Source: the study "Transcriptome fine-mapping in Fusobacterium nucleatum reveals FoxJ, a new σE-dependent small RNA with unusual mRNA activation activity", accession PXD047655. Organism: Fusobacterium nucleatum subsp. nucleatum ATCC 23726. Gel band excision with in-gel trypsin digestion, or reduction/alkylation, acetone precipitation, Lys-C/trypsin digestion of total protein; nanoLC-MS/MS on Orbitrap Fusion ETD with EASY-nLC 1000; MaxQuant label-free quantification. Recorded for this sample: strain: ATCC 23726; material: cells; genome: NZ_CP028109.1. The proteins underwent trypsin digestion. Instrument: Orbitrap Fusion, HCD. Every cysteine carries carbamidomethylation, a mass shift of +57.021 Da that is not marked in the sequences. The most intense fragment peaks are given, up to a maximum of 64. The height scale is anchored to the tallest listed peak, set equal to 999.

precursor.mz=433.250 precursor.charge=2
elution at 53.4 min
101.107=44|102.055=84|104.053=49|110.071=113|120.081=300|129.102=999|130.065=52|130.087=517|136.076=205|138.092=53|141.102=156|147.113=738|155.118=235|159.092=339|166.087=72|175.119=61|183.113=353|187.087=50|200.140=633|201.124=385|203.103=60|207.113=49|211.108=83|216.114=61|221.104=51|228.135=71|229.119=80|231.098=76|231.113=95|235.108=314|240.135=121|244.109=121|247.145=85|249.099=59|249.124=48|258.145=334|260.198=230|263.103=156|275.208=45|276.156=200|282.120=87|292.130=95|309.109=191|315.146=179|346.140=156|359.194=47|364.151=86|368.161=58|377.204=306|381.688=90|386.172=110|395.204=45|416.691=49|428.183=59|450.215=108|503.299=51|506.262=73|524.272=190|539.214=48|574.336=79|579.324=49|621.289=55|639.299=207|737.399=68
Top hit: KYAGWLK
Confidence in the match: 0.99
Modified residues: none; Molecular formula: C43H64N10O9; Theoretical neutral mass: 864.4858 Da; Matched intensity: 35%; Cleavages seen: 5 of 6; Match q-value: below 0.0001; Measured neutral mass: 864.485 Da; Order not fixed by the main ion series: G4-W5
Ion assignments:
mz,ion
147.113,y1
260.198,y2
503.299,y4
574.336,y5
737.399,y6
129.102,y1-H2O
130.087,y1-NH3
101.107,a1
292.130,internal YAG
315.146,internal AGW
136.076,imm(Y)
159.092,imm(W)